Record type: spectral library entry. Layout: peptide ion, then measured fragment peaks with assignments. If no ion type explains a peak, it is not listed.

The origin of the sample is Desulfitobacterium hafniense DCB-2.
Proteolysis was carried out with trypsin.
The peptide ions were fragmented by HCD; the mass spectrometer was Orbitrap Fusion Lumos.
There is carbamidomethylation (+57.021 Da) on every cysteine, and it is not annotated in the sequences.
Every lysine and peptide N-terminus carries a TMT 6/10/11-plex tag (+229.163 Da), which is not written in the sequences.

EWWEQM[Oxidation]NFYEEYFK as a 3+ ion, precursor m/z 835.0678
120.082 361 Imm-F
136.077 499 Imm-Y
230.172 504 whole tag
262.088 167 M[Oxidation]N internal
265.121 168 YE-28 internal
293.116 156 YE internal
331.221 116 a1
359.217 540 b1
376.280 798 y1
517.303 182 a2
523.350 999 y2
545.298 775 b2
686.415 628 y3
703.384 278 a3
731.378 777 b3
797.448 106 y4-18
815.459 388 y4
832.428 186 a4
860.424 956 b4
926.492 116 y5-18
944.503 363 y5
960.489 143 a5
988.483 647 b5
1071.525 102 b6-64
1107.568 252 y6
1135.521 93 b6
1185.565 120 b7-64
1249.564 94 b7
Posterior probability: 0.99

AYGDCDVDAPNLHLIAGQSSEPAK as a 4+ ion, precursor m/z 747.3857
110.072 187 Imm-H
212.104 130 PN internal
223.157 54 LH-28 internal
230.172 222 whole tag
251.152 82 LH internal
272.689 276 y3(2+)
301.209 99 b1
325.189 68 PNL internal
364.237 55 LHL internal
376.279 412 y1
447.317 481 y2
462.249 72 PNLH internal
464.275 134 b2
521.296 126 b3
544.370 999 y3
575.334 98 PNLHL internal
636.324 294 b4
655.403 55 y4-18
673.414 59 y4
688.419 58 PNLHLI internal
760.449 57 y5
796.356 82 b5
829.384 204 b13(2+)
885.926 112 b14(2+)
911.383 658 b6
942.469 60 b15(2+)
1010.453 82 b7
1125.480 429 b8
1196.518 373 b9
1407.614 114 b11
1520.699 133 b12
Posterior probability: 0.99